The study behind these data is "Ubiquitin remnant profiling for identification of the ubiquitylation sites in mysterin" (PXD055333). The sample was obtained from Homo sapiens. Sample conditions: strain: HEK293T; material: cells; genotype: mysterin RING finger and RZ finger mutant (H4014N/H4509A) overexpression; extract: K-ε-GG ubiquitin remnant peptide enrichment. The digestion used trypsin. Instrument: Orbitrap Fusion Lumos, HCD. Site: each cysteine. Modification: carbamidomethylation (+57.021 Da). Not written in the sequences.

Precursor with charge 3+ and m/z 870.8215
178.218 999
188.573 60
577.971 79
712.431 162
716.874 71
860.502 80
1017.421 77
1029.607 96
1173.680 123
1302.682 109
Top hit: AIQDAILEVLK(+114.04)EGSGLFPDLLVR, 0.60
Precursor neutral mass: 2609.443 Da
Fragment assignments: {"y6": 712.431, "y9": 1029.607, "y11": 1173.680, "y12": 1302.682}